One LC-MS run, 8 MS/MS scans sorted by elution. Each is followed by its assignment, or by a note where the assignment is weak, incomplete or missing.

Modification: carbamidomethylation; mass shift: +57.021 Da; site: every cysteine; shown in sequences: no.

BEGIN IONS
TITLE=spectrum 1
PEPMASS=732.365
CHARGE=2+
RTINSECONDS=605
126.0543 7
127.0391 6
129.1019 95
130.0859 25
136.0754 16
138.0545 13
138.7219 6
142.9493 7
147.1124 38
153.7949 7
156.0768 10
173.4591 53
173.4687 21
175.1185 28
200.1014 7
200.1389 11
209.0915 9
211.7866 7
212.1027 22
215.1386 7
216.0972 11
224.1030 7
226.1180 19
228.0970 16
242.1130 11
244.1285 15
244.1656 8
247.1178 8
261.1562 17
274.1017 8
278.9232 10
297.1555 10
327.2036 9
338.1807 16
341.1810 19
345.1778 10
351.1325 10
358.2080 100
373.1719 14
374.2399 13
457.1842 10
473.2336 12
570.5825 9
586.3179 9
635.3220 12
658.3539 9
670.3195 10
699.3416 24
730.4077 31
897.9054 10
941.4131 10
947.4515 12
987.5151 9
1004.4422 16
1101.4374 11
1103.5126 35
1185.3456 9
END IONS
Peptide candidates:
* KACNIESGSGVPNK selected as M+3 - 0.99
Annotation:
| m/z | ion |
|---|---|
| 358.2080 | y3 |
| 129.1019 | y1-H2O |
| 147.1124 | y1 |
| 1103.5126 | b11 |
| 130.0859 | y1-NH3 |
| 341.1810 | y3-NH3 |
| 261.1562 | y2 |
| 1004.4422 | b10 |
| 244.1285 | y2-NH3 |
| 200.1389 | b2 |
| 457.1842 | b4-NH3 |
| 987.5151 | y10 |
| 658.3539 | y7 |
| 274.1017 | int. ESG |

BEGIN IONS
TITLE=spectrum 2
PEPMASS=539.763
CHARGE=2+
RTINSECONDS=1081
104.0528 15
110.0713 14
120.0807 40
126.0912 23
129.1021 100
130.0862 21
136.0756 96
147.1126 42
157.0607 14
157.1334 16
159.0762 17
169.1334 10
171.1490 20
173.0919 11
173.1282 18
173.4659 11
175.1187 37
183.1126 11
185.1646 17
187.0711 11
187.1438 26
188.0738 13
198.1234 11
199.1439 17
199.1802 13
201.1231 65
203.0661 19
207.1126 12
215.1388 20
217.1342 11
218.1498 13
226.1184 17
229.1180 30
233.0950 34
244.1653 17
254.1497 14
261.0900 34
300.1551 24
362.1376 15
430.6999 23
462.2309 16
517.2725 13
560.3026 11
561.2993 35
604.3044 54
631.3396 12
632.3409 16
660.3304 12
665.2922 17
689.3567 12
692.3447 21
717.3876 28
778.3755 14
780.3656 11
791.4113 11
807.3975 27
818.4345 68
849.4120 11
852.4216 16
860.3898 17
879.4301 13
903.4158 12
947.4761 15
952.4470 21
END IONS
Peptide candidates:
* DLAIEAGM(ox)NK selected as M+1 - 0.35
Annotation:
| m/z | ion |
|---|---|
| 129.1021 | y1-H2O |
| 201.1231 | a2 |
| 147.1126 | y1 |
| 229.1180 | b2 |
| 300.1551 | b3 |
| 130.0862 | y1-NH3 |
| 665.2922 | y6 |
| 104.0528 | imm(M) |
| 778.3755 | y7 |
| 849.4120 | y8 |

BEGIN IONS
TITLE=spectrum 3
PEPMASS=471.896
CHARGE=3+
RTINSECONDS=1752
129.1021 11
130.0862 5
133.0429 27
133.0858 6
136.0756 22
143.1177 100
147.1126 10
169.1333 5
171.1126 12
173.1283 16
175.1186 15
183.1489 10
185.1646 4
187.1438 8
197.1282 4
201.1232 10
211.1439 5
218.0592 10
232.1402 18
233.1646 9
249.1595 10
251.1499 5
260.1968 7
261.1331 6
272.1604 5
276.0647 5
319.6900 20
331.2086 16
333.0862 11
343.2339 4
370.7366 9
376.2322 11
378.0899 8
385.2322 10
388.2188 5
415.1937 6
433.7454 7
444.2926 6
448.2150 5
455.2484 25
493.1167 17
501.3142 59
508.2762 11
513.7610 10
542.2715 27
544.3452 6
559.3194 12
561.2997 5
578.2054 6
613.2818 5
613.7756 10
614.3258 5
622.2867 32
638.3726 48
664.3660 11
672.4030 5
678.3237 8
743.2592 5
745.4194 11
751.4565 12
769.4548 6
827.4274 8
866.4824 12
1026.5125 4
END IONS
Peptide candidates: none found

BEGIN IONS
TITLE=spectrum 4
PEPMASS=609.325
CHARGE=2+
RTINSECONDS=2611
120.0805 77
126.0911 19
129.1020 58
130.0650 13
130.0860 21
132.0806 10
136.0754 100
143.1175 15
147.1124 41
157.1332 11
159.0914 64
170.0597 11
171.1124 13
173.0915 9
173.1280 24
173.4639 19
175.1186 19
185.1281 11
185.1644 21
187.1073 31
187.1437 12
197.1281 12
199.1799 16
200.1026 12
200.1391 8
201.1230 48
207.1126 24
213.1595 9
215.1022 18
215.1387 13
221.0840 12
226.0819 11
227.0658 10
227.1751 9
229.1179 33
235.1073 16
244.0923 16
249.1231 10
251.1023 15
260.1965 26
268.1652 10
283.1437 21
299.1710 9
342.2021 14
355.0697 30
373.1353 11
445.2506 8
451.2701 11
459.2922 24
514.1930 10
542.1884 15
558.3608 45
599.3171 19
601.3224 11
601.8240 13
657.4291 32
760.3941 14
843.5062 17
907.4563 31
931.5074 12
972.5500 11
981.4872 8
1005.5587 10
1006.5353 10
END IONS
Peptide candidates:
* QDEWVVAQIK selected as M+2 - 0.99
Annotation:
| m/z | ion |
|---|---|
| 159.0914 | imm(W) |
| 129.1020 | y1-H2O |
| 558.3608 | y5 |
| 147.1124 | y1 |
| 657.4291 | y6 |
| 260.1965 | y2 |
| 459.2922 | y4 |
| 130.0860 | y1-NH3 |
| 599.3171 | prec-H2O²⁺ |
| 843.5062 | y7 |
| 244.0923 | b2 |
| 542.1884 | b4-NH3 |
| 972.5500 | y8 |
| 373.1353 | b3 |
| 226.0819 | b2-H2O |
| 227.0658 | b2-NH3 |
| 299.1710 | int. VAQ |

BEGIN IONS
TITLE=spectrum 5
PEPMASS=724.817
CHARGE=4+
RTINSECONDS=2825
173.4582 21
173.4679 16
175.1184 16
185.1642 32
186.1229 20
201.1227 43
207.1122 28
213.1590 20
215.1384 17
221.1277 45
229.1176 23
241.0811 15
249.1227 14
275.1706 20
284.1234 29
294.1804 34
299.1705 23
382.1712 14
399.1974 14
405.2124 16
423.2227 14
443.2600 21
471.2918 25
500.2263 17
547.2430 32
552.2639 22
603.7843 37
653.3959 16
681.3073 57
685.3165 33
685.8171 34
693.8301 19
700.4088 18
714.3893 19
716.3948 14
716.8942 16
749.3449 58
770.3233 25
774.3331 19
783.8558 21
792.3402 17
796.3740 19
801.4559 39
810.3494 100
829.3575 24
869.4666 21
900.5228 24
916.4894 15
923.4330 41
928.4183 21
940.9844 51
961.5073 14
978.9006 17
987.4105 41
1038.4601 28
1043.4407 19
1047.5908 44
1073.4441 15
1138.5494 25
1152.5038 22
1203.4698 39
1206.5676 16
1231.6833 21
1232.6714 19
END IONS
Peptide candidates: not identified

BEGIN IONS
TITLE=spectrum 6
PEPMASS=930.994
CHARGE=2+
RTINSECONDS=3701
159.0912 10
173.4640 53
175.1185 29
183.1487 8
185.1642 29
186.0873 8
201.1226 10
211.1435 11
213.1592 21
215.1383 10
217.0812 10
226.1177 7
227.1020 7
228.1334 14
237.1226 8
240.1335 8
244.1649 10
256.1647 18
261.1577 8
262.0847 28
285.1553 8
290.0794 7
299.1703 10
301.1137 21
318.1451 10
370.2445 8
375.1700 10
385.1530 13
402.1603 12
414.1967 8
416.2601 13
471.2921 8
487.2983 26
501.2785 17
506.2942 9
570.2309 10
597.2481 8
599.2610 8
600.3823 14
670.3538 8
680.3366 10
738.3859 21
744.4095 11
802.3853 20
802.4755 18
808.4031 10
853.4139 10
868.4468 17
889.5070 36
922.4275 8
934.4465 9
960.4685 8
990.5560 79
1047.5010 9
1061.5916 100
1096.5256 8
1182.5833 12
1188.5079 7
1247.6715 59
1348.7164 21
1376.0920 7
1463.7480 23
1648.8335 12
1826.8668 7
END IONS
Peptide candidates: no confident match

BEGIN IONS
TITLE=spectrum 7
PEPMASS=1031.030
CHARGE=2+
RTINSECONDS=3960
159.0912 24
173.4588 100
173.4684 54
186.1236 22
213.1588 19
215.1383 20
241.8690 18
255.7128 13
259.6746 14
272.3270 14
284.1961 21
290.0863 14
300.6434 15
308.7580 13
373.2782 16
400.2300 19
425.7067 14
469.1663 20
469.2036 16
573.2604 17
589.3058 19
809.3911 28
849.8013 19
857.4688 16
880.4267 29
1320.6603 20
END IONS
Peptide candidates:
* AVIWAAENNVLAGYANGTAR - 0.90
Annotation:
| m/z | ion |
|---|---|
| 880.4267 | y9 |
| 809.3911 | y8 |
| 159.0912 | imm(W) |
| 284.1961 | b3 |
| 1320.6603 | y13 |
| 589.3058 | y6 |

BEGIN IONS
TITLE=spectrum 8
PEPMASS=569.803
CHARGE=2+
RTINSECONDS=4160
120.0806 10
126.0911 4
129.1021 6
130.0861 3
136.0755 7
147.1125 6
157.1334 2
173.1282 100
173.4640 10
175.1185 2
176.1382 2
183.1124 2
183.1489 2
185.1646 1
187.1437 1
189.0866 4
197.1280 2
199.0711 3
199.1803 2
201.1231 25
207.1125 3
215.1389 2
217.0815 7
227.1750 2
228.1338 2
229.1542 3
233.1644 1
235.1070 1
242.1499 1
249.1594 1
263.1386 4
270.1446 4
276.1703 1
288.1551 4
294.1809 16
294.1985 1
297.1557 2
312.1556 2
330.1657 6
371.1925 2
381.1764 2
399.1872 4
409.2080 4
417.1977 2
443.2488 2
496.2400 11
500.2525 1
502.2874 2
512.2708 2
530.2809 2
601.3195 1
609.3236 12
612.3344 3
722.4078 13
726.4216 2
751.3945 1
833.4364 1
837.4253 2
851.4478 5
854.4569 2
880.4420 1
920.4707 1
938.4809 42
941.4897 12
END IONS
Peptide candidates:
* SLSELLSDFK - 0.99
Annotation:
| m/z | ion |
|---|---|
| 173.1282 | a2 |
| 938.4809 | y8 |
| 201.1231 | b2 |
| 294.1809 | y2 |
| 722.4078 | y6 |
| 609.3236 | y5 |
| 496.2400 | y4 |
| 120.0806 | imm(F) |
| 217.0815 | int. SE |
| 147.1125 | y1 |
| 129.1021 | y1-H2O |
| 330.1657 | int. LSE |
| 851.4478 | y7 |
| 399.1872 | b4-H2O |
| 409.2080 | y3 |
| 189.0866 | int. SE-CO |
| 288.1551 | b3 |
| 270.1446 | b3-H2O |
| 130.0861 | y1-NH3 |
| 199.0711 | int. SE-H2O |
| 443.2488 | int. LSEL |
| 312.1556 | int. LSE-H2O |
| 199.1803 | int. LL-CO |
| 512.2708 | b5-H2O |
| 417.1977 | b4 |
| 227.1750 | int. LL |
| 502.2874 | a5 |
| 183.1124 | b2-H2O |
| 530.2809 | b5 |
| 276.1703 | y2-H2O |
| 920.4707 | y8-H2O |
| 833.4364 | y7-H2O |

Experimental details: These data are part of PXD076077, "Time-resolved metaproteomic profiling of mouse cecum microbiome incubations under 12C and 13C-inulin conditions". Peptides were generated by digestion with trypsin. Acquired on Orbitrap Fusion with HCD.